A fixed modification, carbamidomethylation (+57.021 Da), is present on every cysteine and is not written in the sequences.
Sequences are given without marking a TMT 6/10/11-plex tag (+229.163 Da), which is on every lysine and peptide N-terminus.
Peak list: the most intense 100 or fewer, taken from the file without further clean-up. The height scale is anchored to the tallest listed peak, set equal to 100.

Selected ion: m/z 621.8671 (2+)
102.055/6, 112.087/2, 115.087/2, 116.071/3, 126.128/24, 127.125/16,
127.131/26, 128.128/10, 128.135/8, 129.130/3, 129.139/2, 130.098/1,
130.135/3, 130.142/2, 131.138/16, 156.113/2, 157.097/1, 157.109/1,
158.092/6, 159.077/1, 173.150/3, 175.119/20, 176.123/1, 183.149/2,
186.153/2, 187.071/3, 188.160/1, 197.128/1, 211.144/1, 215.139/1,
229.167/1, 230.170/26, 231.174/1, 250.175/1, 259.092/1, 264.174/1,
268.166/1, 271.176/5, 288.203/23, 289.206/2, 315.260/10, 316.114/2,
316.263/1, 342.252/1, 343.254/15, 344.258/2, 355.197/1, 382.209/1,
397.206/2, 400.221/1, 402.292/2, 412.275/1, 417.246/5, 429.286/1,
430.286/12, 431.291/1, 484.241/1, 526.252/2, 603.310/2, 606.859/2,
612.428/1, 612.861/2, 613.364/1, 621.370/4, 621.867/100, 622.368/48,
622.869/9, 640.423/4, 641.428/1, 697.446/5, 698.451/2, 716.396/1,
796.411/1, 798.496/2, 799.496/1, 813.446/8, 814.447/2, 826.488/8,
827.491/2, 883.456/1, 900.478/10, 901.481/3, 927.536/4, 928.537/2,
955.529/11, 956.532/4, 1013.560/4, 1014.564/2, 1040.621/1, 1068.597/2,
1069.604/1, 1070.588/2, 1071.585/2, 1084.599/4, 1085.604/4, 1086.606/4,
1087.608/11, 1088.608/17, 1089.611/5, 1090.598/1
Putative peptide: LSPLGEELR
Confidence: 99%
Next best: none found
Molecular formula: C52[13C]4H96N13[15N]O17 | Precursor error: +1.1 ppm | Bond coverage: 8 of 8 | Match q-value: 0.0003 | From protein: Apolipoprotein A-I (APOA1, A0A8C0Q1U9) | Organism: Canis lupus | Order taken from the database: none
Peak identities: 175.119 y1; 288.203 y2; 417.246 y3; 603.310 y5; 716.396 y6; 813.446 y7; 900.478 y8; 343.254 b1; 430.286 b2; 640.423 b4; 697.446 b5; 826.488 b6; 955.529 b7; 157.109 y1-H2O; 158.092 y1-NH3; 271.176 y2-NH3; 400.221 y3-NH3; 883.456 y8-NH3; 412.275 b2-H2O; 315.260 a1; 402.292 a2; 612.428 a4; 798.496 a6; 927.536 a7; 612.861 parent-H2O^2; 621.867 parent^2; 159.077 int(GE-CO); 183.149 int(PL-CO); 187.071 int(GE); 211.144 int(PL); 259.092 int(EE); 268.166 int(PLG); 316.114 int(GEE); 355.197 int(SPLG); 397.206 int(PLGE); 526.252 int(PLGEE); 102.055 immonium E; 112.087 immonium R-NH3; 230.170 tag ion; 126.128 reporter; 127.125 reporter; 127.131 reporter; 128.128 reporter; 128.135 reporter; 129.130 reporter; 129.139 reporter; 130.135 reporter; 130.142 reporter; 131.138 reporter; 176.123 y1 iso1; 231.174 tag ion iso1; 289.206 y2 iso1; 316.263 a1 iso1; 344.258 b1 iso1; 431.291 b2 iso1; 613.364 parent-H2O^2 iso1; 622.368 parent^2 iso1; 622.869 parent^2 iso2; 641.428 b4 iso1; 698.451 b5 iso1; 799.496 a6 iso1; 814.447 y7 iso1; 827.491 b6 iso1; 901.481 y8 iso1; 928.537 a7 iso1; 956.532 b7 iso1

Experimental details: Taxonomy: Canis lupus familiaris. The sample: material: cerebrospinal fluid; multiplexed groups: intervertebral disc herniation and healthy control, with pooled internal standard. Proteolysis: trypsin. Acquired on Q Exactive Plus.